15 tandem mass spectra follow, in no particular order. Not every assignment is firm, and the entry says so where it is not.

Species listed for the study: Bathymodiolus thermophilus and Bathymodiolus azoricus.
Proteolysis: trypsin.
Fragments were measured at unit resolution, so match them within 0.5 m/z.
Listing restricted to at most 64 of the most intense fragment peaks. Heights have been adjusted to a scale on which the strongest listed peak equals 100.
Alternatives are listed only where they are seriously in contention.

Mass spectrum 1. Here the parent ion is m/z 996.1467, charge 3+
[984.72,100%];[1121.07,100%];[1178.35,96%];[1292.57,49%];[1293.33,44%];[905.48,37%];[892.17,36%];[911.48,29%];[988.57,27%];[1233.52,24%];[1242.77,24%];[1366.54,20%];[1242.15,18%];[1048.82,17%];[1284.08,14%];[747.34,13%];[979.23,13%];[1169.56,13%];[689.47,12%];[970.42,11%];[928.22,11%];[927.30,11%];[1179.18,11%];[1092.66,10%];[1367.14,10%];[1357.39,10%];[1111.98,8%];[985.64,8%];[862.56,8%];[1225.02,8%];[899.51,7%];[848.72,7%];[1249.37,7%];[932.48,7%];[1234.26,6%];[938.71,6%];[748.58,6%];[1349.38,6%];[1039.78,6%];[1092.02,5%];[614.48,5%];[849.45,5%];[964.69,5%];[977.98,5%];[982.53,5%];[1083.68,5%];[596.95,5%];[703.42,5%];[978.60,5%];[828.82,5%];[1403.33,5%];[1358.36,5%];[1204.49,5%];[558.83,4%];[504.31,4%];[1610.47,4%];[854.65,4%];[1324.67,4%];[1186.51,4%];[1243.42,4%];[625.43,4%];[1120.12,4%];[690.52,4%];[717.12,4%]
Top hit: VGVFTQNGSQN(deam)ASGNFFNKPSTNVNASAK
Probability correct: 40%
Next best: VGVFTQN(deam)GSQNASGNFFNKPSTNVNASAK (30%); VGVFTQNGSQNASGN(deam)FFNKPSTNVNASAK (10%); VGVFTQNGSQ(deam)NASGNFFNKPSTNVNASAK (10%)
The fragments leave the site open.
Peak assignments, assuming the first: 703.42: y7 | 988.57: y10 | 558.83: y11++ | 689.47: y13++ | 848.72: y16++ | 892.17: y17++ | 984.72: y19++ | 1092.66: y21++ | 1121.07: y22++ | 1178.35: y23++ | 1242.15: y24++ | 1292.57: y25++ | 1366.54: y26++ | 911.48: y26+++ | 504.31: b5 | 1204.49: b12 | 1092.02: b21++ | 1249.37: b24++ | 970.42: y10-H2O | 1111.98: y22-H2O++ | 1357.39: y26-H2O++ | 614.48: b6-H2O | 1186.51: b12-H2O | 927.30: y18++ or b18-H2O++ | 1048.82: b20++ or y20++ | 1233.52: y24-NH3++ or y24-H2O++ | 1284.08: y25-NH3++ or y25-H2O++

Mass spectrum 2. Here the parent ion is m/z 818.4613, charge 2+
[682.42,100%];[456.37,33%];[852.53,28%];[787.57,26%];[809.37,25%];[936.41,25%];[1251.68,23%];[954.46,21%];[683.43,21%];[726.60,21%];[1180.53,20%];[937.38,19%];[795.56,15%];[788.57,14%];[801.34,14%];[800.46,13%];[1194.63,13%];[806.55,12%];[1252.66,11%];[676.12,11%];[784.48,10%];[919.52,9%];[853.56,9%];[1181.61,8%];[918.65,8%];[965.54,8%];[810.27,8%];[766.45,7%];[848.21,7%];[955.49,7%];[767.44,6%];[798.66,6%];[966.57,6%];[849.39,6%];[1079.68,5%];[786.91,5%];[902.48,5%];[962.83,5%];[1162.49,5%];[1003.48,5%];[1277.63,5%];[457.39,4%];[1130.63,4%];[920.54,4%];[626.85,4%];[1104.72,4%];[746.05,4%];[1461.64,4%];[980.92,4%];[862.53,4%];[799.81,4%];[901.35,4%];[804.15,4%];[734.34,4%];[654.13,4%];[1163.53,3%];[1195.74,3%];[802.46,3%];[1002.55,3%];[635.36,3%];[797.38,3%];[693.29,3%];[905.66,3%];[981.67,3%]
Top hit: AITVGN(deam)NLGLPEPALR
Probability correct: 95%
Next best: AITVGNN(deam)LGLPEPALR (5%)
The fragments leave the site open.
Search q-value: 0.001
Peak assignments, assuming the first: 456.37: y4 | 682.42: y6 | 795.56: y7 | 852.53: y8 | 965.54: y9 | 1079.68: y10 | 1194.63: y11 | 1251.68: y12 | 676.12: y13++ | 726.60: y14++ | 784.48: b8 | 954.46: b10 | 1180.53: b12 | 1277.63: b13 | 766.45: b8-H2O | 809.37: precursor-H2O++ | 457.39: y4 isotope | 683.43: y6 isotope | 853.56: y8 isotope | 955.49: b10 isotope | 966.57: y9 isotope | 1181.61: b12 isotope | 1195.74: y11 isotope | 1252.66: y12 isotope

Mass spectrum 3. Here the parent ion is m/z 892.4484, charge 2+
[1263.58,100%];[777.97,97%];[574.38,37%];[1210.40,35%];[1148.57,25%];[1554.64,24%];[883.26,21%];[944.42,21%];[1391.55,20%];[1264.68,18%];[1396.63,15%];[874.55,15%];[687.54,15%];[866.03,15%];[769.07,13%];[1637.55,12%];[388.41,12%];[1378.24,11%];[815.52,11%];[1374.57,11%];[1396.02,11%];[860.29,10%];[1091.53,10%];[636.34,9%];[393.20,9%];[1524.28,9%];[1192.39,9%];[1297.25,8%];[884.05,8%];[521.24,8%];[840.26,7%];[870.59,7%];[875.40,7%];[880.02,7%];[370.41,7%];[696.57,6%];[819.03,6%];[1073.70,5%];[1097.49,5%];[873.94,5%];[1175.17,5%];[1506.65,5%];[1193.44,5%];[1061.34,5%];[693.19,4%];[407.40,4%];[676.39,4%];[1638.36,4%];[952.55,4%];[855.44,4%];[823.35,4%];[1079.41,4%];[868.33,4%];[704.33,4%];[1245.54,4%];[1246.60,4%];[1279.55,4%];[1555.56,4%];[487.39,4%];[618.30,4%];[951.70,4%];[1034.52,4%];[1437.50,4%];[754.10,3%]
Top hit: TQYQN(deam)GFEQISVQLK
Probability correct: 99%
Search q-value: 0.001
Peak assignments: 388.41: y3 | 487.39: y4 | 574.38: y5 | 815.52: y7 | 944.42: y8 | 1091.53: y9 | 1148.57: y10 | 1263.58: y11 | 1391.55: y12 | 696.57: y12++ | 1554.64: y13 | 777.97: y13++ | 393.20: b3 | 521.24: b4 | 636.34: b5 | 693.19: b6 | 840.26: b7 | 1097.49: b9 | 1210.40: b10 | 1396.63: b12 | 1637.55: b14 | 1073.70: y9-H2O | 1245.54: y11-H2O | 1246.60: y11-NH3 | 1374.57: y12-NH3 | 769.07: y13-H2O++ | 618.30: b5-H2O | 676.39: b6-NH3 | 823.35: b7-NH3 | 1079.41: b9-H2O | 1192.39: b10-H2O | 1279.55: b11-H2O | 1506.65: b13-H2O | 687.54: y6 or y12-H2O++ | 883.26: precursor-H2O++ | 1264.68: y11 isotope | 1555.56: y13 isotope | 1638.36: b14 isotope

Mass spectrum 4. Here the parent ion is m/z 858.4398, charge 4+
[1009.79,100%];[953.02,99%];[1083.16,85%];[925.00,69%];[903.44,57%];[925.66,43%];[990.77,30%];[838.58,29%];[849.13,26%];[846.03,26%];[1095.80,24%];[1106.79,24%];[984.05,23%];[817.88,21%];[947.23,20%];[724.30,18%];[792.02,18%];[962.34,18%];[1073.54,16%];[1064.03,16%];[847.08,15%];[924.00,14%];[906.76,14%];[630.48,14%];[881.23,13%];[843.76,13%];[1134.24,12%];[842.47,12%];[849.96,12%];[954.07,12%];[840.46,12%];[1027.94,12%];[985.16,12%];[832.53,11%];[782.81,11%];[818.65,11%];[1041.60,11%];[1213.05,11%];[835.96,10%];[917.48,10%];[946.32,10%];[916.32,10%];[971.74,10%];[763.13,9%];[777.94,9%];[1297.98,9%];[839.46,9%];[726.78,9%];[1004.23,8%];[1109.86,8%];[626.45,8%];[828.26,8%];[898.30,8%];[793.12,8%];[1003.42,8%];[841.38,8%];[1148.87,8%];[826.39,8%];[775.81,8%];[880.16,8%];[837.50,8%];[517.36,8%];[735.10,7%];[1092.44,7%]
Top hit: LAGYGISIQQISHTISGANVSSHTGNIELN(deam)GYK
Probability correct: 85%
Next best: none of these (15%)
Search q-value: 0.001
Peak assignments: 724.30: y6 | 837.50: y7 | 925.00: y18++ | 924.00: y26+++ | 953.02: y27+++ | 1009.79: y29+++ | 1083.16: y31+++ | 1106.79: y32+++ | 903.44: b9 | 792.02: b15++ | 1297.98: b26++ | 826.39: b16-H2O++

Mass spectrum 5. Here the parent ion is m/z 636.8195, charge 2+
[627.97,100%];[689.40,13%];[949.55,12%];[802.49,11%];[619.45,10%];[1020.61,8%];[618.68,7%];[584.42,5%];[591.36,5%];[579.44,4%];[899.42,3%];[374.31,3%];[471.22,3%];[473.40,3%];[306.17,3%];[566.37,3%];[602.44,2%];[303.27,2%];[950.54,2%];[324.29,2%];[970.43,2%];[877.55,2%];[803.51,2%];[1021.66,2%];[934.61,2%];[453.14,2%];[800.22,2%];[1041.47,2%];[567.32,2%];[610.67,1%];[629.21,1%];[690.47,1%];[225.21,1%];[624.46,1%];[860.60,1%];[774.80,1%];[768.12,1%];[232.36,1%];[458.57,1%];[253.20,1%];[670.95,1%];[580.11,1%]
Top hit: N(deam)HAFISEVAAGR
Probability correct: 98%
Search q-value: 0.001
Peak assignments: 303.27: y3 | 374.31: y4 | 473.40: y5 | 602.44: y6 | 689.40: y7 | 802.49: y8 | 949.55: y9 | 1020.61: y10 | 579.44: y11++ | 324.29: b3 | 471.22: b4 | 899.42: b8 | 970.43: b9 | 306.17: b3-H2O | 566.37: b5-H2O | 627.97: precursor-H2O++ | 690.47: y7 isotope | 803.51: y8 isotope | 950.54: y9 isotope | 1021.66: y10 isotope

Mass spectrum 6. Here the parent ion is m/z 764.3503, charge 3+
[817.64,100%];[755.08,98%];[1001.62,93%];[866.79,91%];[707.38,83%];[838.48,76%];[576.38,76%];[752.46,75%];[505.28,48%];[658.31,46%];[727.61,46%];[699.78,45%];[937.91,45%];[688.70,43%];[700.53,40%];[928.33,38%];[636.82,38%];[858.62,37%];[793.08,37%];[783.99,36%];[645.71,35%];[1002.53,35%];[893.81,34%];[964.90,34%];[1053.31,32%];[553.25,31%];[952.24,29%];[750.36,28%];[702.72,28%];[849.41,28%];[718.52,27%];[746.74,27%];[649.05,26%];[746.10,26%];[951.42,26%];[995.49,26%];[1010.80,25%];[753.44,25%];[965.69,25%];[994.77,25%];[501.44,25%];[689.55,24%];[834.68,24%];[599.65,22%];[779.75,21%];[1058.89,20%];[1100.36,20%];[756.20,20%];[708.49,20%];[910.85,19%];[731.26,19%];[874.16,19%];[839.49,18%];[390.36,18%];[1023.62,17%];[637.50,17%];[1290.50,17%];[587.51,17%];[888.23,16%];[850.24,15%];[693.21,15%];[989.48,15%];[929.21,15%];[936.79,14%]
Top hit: GETEKLPSFN(deam)SVYMMADSGAR
Probability correct: 95%
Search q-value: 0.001
Peak assignments: 390.36: y4 | 505.28: y5 | 576.38: y6 | 707.38: y7 | 838.48: y8 | 1001.62: y9 | 501.44: y9++ | 1100.36: y10 | 817.64: y15++ | 874.16: y16++ | 937.91: y17++ | 1053.31: y19++ | 702.72: y19+++ | 658.31: b6 | 989.48: b9 | 553.25: b10++ | 1290.50: b12 | 645.71: b12++ | 727.61: b13++ | 793.08: b14++ | 858.62: b15++ | 893.81: b16++ | 951.42: b17++ | 1023.62: b19++ | 1058.89: b20++ | 587.51: b11-H2O++ | 718.52: b13-H2O++ | 849.41: b15-H2O++ | 708.49: y7 isotope | 839.49: y8 isotope

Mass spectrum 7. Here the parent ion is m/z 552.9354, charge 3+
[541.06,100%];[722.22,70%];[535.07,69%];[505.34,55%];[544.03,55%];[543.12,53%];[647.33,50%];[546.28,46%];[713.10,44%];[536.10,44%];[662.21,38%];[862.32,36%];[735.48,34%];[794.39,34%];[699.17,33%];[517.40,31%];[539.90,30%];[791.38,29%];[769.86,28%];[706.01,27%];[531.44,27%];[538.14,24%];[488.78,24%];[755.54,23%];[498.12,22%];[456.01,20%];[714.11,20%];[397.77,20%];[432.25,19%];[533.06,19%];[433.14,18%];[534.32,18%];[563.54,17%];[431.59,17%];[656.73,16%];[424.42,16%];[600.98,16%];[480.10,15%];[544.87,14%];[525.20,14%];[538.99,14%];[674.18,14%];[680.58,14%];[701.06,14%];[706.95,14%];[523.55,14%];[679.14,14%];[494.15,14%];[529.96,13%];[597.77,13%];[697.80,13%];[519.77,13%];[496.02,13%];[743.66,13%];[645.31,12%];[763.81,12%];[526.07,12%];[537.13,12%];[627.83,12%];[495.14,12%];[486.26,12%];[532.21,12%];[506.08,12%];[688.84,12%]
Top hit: VNADYVEAFTNGEVK selected as M+1
Probability correct: 99%
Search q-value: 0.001
Peak assignments: 432.25: y4 | 546.28: y5 | 647.33: y6 | 794.39: y7 | 397.77: y7++ | 722.22: y13++ | 662.21: b6 | 791.38: b7 | 862.32: b8 | 505.34: b9++ | 706.01: b13++ | 755.54: b14++ | 645.31: b6-NH3

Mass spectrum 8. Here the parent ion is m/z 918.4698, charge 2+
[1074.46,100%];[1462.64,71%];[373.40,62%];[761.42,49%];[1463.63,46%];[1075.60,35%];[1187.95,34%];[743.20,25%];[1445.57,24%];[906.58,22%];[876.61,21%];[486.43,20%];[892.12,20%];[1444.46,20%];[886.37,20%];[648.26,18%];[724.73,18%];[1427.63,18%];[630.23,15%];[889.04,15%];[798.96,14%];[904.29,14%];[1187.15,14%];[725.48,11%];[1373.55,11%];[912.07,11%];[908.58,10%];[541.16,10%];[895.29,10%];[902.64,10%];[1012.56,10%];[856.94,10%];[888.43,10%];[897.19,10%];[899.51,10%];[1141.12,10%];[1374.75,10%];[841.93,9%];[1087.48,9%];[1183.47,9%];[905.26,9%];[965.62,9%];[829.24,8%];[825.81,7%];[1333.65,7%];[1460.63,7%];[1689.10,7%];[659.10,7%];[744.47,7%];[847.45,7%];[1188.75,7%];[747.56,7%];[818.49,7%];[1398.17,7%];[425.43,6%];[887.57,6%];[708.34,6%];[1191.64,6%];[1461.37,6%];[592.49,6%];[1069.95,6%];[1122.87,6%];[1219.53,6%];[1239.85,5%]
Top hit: TSDASWLPTLNYIPEK selected as M+1
Probability correct: 98%
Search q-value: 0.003
Peak assignments: 373.40: y3 | 486.43: y4 | 876.61: y7 | 1074.46: y9 | 1187.95: y10 | 648.26: b6 | 761.42: b7 | 1462.64: b13 | 1689.10: b15 | 630.23: b6-H2O | 743.20: b7-H2O | 744.47: b7-NH3 | 1075.60: y9 isotope | 1188.75: y10 isotope | 1463.63: b13 isotope

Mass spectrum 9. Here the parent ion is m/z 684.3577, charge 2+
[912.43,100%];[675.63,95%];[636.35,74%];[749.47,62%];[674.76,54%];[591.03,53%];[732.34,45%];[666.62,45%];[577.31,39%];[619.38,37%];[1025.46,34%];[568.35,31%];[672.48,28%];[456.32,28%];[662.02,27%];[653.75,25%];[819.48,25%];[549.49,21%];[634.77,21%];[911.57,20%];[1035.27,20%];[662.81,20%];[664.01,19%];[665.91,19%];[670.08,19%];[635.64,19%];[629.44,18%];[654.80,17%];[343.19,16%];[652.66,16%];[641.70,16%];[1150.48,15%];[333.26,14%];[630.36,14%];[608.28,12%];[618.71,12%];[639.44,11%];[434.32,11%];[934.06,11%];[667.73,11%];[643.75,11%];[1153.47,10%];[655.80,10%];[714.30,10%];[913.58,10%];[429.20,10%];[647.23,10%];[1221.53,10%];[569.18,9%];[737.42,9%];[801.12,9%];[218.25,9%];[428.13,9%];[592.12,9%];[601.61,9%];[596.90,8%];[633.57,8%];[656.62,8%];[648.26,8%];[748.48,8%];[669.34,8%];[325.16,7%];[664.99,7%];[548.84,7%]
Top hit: ITQIYISDTN(deam)AK
Probability correct: 99%
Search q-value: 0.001
Peak assignments: 218.25: y2 | 333.26: y3 | 434.32: y4 | 549.49: y5 | 636.35: y6 | 749.47: y7 | 912.43: y8 | 1025.46: y9 | 1153.47: y10 | 577.31: y10++ | 343.19: b3 | 456.32: b4 | 619.38: b5 | 732.34: b6 | 819.48: b7 | 1150.48: b10 | 1221.53: b11 | 325.16: b3-H2O | 714.30: b6-H2O | 675.63: precursor-H2O++ | 913.58: y8 isotope

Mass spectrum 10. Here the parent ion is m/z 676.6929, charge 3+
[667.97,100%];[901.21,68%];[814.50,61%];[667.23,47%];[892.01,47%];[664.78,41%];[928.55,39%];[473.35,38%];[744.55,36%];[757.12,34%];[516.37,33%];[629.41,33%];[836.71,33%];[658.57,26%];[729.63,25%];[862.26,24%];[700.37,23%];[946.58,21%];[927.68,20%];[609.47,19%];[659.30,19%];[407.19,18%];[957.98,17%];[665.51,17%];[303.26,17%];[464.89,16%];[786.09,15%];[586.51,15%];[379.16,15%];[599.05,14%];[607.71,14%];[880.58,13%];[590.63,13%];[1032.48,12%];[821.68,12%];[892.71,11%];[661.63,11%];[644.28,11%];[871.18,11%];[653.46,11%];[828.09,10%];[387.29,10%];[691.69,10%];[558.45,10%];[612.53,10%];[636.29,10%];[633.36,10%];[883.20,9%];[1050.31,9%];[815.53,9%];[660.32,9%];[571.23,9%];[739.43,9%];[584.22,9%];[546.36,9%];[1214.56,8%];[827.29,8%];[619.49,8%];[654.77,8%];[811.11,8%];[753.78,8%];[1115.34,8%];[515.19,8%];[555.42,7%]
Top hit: INETLEKN(deam)GDVGQLEVLR
Probability correct: 95%
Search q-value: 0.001
Peak assignments: 387.29: y3 | 516.37: y4 | 629.41: y5 | 814.50: y7 | 515.19: y9++ | 664.78: y12++ | 729.63: y13++ | 786.09: y14++ | 836.71: y15++ | 901.21: y16++ | 957.98: y17++ | 571.23: b5 | 1115.34: b10 | 558.45: b10++ | 1214.56: b11 | 607.71: b11++ | 636.29: b12++ | 757.12: b14++ | 821.68: b15++ | 871.18: b16++ | 927.68: b17++ | 739.43: y6-H2O | 892.01: y16-H2O++ | 599.05: b11-H2O++ | 700.37: b6 or b13++ | 815.53: y7 isotope

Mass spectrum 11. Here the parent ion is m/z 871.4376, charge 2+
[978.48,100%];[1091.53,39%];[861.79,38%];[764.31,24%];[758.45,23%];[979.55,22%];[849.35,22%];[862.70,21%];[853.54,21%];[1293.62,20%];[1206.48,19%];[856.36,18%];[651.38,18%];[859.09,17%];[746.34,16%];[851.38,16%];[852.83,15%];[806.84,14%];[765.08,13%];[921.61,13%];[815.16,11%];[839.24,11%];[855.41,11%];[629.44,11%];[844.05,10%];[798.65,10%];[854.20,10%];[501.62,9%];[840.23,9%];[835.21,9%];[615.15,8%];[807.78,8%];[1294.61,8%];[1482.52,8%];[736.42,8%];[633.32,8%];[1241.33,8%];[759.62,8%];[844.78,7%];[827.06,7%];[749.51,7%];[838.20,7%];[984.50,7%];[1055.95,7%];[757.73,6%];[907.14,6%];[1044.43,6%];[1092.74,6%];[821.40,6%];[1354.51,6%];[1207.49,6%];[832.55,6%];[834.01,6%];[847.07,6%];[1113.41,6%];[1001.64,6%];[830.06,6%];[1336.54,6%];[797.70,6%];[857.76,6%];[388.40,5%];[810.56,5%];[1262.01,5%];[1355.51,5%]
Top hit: LN(deam)GYSDIGYEQLQIK
Probability correct: 90%
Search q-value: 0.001
Peak assignments: 388.40: y3 | 629.44: y5 | 758.45: y6 | 921.61: y7 | 978.48: y8 | 1091.53: y9 | 1206.48: y10 | 1293.62: y11 | 815.16: y14++ | 651.38: b6 | 764.31: b7 | 821.40: b8 | 984.50: b9 | 1113.41: b10 | 1354.51: b12 | 1482.52: b13 | 633.32: b6-H2O | 746.34: b7-H2O | 1336.54: b12-H2O | 736.42: a7 | 759.62: y6 isotope | 979.55: y8 isotope | 1207.49: y10 isotope | 1294.61: y11 isotope | 1355.51: b12 isotope

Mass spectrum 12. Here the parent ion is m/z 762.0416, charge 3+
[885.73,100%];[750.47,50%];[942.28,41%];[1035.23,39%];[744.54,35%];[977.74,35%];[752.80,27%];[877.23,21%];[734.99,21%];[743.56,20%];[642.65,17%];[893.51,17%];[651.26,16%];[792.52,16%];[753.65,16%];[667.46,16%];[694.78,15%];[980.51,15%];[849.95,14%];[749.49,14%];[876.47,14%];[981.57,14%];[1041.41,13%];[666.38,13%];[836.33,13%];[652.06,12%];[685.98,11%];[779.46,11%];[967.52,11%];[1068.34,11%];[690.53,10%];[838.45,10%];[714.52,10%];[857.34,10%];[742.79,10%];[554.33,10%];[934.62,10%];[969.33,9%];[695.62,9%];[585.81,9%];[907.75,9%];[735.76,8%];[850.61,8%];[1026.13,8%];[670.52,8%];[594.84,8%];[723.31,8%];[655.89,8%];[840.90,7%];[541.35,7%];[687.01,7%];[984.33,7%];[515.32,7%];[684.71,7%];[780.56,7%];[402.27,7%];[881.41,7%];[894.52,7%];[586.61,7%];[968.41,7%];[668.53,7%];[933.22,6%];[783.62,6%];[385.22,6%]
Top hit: TNDAIADDEKN(deam)NTTLIHVNGK
Probability correct: 65%
Next best: TNDAIADDEKNN(deam)TTLIHVNGK (30%)
The fragments leave the site open.
Peak assignments, assuming the first: 554.33: y5 | 667.46: y6 | 881.41: y8 | 670.52: y12++ | 734.99: y13++ | 792.52: y14++ | 849.95: y15++ | 885.73: y16++ | 942.28: y17++ | 977.74: y18++ | 1035.23: y19++ | 690.53: y19+++ | 402.27: b4 | 515.32: b5 | 594.84: b11++ | 752.80: b14++ | 934.62: b17++ | 840.90: y15-H2O++ | 385.22: b4-NH3 | 668.53: y6 isotope

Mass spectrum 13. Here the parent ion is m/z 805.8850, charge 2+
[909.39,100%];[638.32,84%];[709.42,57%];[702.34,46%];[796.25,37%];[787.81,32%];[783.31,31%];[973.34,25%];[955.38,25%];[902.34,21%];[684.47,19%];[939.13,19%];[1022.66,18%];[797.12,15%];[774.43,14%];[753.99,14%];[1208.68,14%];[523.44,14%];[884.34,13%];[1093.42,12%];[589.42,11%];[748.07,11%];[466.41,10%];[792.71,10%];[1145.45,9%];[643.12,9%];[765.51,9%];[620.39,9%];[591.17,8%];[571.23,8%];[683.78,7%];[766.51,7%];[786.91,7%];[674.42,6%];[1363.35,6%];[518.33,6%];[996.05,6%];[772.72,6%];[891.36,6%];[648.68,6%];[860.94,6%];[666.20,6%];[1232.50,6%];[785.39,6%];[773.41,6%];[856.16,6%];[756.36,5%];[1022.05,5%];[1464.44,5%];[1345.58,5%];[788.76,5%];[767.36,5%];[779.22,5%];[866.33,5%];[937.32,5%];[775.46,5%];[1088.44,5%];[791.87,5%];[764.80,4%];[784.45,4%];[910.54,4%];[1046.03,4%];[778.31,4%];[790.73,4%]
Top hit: TSDVDAIVTAN(deam)GSMTK
Probability correct: 99%
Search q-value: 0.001
Peak assignments: 466.41: y4 | 523.44: y5 | 638.32: y6 | 709.42: y7 | 909.39: y9 | 1022.66: y10 | 1093.42: y11 | 1208.68: y12 | 518.33: b5 | 589.42: b6 | 702.34: b7 | 902.34: b9 | 973.34: b10 | 1088.44: b11 | 1145.45: b12 | 1232.50: b13 | 620.39: y6-H2O | 891.36: y9-H2O | 571.23: b6-H2O | 684.47: b7-H2O | 783.31: b8-H2O | 884.34: b9-H2O | 955.38: b10-H2O | 1345.58: b14-H2O | 674.42: a7 | 773.41: a8 | 784.45: b8-H2O isotope | 910.54: y9 isotope

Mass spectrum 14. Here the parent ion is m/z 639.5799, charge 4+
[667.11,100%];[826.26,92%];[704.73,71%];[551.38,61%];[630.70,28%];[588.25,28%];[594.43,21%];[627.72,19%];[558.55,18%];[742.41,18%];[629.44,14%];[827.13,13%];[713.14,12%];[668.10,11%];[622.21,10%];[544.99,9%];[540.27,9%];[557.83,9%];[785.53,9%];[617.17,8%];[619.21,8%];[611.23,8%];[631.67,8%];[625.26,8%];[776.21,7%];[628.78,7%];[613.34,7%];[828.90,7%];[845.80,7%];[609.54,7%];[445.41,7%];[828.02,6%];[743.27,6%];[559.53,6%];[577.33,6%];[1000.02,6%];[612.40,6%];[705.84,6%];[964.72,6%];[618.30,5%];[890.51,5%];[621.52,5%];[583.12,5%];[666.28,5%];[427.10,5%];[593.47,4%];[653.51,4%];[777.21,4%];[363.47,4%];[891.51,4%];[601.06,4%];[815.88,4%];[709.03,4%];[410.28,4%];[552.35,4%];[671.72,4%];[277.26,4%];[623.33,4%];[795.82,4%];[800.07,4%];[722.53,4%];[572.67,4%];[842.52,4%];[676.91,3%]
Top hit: N(deam)SELLAFEPESIRLDDGGLHTLK
Probability correct: 95%
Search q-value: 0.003
Peak assignments: 611.23: y5 | 713.14: y13++ | 826.26: y15++ | 551.38: y15+++ | 890.51: y16++ | 667.11: y18+++ | 704.73: y19+++ | 776.21: b7 | 427.10: b4-H2O | 540.27: b5-H2O

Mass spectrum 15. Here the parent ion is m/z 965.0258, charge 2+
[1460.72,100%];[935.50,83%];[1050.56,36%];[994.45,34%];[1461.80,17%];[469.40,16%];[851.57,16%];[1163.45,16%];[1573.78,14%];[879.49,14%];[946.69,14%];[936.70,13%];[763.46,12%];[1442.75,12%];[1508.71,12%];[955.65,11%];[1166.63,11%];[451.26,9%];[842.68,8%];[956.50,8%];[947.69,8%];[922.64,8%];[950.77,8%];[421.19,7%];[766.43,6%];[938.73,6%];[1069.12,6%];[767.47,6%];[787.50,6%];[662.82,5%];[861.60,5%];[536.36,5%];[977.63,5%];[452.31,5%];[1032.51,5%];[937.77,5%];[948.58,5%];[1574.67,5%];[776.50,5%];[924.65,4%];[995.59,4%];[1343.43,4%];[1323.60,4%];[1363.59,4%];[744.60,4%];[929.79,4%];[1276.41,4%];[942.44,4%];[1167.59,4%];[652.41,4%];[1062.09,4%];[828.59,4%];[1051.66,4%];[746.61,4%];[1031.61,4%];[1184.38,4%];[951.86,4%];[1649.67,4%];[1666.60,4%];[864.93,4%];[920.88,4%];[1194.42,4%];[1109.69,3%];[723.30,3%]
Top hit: NLKLPSLLN(deam)GDQVDFVR
Probability correct: 99%
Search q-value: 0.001
Peak assignments: 421.19: y3 | 536.36: y4 | 763.46: y6 | 935.50: y8 | 1050.56: y9 | 1163.45: y10 | 1363.59: y12 | 1460.72: y13 | 1573.78: y14 | 787.50: y14++ | 469.40: b4 | 766.43: b7 | 879.49: b8 | 994.45: b9 | 1166.63: b11 | 1508.71: b14 | 1032.51: y9-H2O | 1442.75: y13-H2O | 842.68: y15-H2O++ | 451.26: b4-H2O | 861.60: b8-H2O | 977.63: b9-NH3 | 851.57: y15++ or a8 | 995.59: b9 isotope | 1167.59: b11 isotope | 1461.80: y13 isotope | 1574.67: y14 isotope